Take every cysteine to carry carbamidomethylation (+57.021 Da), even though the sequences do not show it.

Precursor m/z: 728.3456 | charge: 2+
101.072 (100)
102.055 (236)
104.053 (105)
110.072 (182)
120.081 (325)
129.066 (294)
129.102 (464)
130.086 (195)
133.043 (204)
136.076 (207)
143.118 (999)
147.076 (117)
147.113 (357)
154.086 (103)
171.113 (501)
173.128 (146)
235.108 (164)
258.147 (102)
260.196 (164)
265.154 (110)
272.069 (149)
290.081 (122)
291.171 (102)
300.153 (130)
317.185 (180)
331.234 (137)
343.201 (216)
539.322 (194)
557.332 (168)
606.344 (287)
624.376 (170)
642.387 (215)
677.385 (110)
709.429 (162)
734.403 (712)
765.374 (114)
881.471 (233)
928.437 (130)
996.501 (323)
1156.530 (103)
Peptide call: GLECN(deam)FGASSTALK
Confidence: very strong
Elemental formula: C61H98N16O23S
Calculated monoisotopic mass: 1454.6711 Da
Mass error: +3.8 ppm
Species: Homo sapiens
Observed mass: 1454.677 Da
Ions assigned: 101.07 is internal GA-CO, 102.06 is immonium E, 120.08 is immonium F, 129.07 is internal GA, 129.10 is y1-H2O, 130.09 is y1-NH3, 133.04 is immonium C(cam), 143.12 is a2, 147.11 is y1, 171.11 is b2, 260.20 is y2, 272.07 is internal EC-H2O, 290.08 is internal EC, 300.15 is b3, 331.23 is y3, 606.34 is y6, 677.39 is y7, 734.40 is y8, 881.47 is y9, 996.50 is y10, 1156.53 is y11

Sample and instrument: Taxonomy: Homo sapiens. Culture supernatant (secretome) of primary HUVECs, protein digestion, shotgun LC-MS/MS on a Q Exactive orbitrap. The sample: strain: HUVEC (primary human umbilical vein endothelial cells); treatment: untreated; method: shotgun LC-MS/MS, Q Exactive. Protease used: trypsin. Fragment ions were generated by HCD.